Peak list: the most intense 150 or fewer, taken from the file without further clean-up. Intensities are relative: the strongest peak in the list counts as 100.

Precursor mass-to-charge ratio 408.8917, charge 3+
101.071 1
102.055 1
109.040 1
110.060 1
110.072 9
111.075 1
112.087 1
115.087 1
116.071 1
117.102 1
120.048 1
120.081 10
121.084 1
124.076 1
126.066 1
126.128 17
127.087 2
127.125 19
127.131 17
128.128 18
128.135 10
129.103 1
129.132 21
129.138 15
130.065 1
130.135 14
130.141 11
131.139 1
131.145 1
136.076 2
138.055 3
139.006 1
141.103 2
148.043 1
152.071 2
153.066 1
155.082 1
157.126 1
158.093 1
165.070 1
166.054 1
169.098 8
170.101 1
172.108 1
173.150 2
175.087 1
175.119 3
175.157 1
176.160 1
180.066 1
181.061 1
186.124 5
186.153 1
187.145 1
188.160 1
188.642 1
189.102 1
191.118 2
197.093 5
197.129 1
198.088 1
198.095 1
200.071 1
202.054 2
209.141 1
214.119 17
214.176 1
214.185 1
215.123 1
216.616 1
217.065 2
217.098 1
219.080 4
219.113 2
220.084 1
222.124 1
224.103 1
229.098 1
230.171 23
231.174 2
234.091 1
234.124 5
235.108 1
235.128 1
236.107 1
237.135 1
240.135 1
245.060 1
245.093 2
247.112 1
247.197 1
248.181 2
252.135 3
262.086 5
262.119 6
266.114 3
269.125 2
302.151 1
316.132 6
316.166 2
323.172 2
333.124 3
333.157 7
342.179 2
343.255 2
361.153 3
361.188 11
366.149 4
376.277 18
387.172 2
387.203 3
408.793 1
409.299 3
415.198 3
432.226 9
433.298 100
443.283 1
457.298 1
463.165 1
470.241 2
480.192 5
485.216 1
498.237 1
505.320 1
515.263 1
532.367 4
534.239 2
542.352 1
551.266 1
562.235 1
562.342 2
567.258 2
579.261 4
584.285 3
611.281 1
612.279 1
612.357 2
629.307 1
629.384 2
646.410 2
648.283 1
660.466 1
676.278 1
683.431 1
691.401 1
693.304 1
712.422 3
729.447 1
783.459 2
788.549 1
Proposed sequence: VNFAM(ox)NVGK(tmt) [99%]
Modifications: oxidation on M5 and a TMT 6/10/11-plex tag on K9
Chemical formula: C51[13C]4H90N13[15N]O15S
Precursor mass error: -0.2 ppm
Share of listed intensity explained: 75%
Cleavages seen: 7 of 8
Source protein: Pyruvate kinase PKM (PKM, P14618)
Location: 490-498
Protein's organism: Homo sapiens
Fragment annotation: 376.277 (y1), 188.642 (y1++), 433.298 (y2), 532.367 (y3), 646.410 (y4), 214.119 (b2), 361.188 (b3), 432.226 (b4), 579.261 (b5), 693.304 (b6), 629.384 (y4-NH3), 729.447 (y5-CH4SO), 197.093 (b2-NH3), 415.198 (b4-NH3), 515.263 (b5-CH4SO), 562.235 (b5-NH3), 629.307 (b6-CH4SO), 676.278 (b6-NH3), 186.124 (a2), 551.266 (a5), 191.118 (int(FA-CO)), 219.080 (int(AM(ox))), 219.113 (int(FA)), 234.091 (int(M(ox)N-CO)), 234.124 (int(NF-CO)), 262.086 (int(M(ox)N)), 262.119 (int(NF)), 333.124 (int(AM(ox)N)), 333.157 (int(NFA)), 361.153 (int(M(ox)NV)), 366.149 (int(FAM(ox))), 480.192 (int(NFAM(ox))), 120.081 (imm F), 230.171 (intact tag), 126.128 (tag reporter), 127.125 (tag reporter), 127.131 (tag reporter), 128.128 (tag reporter), 128.135 (tag reporter), 129.132 (tag reporter), 129.138 (tag reporter), 130.135 (tag reporter), 130.141 (tag reporter), 131.139 (tag reporter), 131.145 (tag reporter), 121.084 (imm F isotope), 198.095 (b2-NH3 isotope), 215.123 (b2 isotope), 220.084 (int(AM(ox)) isotope), 231.174 (intact tag isotope), 235.128 (int(NF-CO) isotope)

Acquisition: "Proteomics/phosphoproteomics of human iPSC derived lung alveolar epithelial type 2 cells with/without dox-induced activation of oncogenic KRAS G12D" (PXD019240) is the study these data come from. Sampled organism(s): Homo sapiens. Digestion: trypsin. What were the spectra measured on? Q Exactive HF-X. Fragment m/z values are singly charged equivalents where a charge could be assigned, and as recorded otherwise.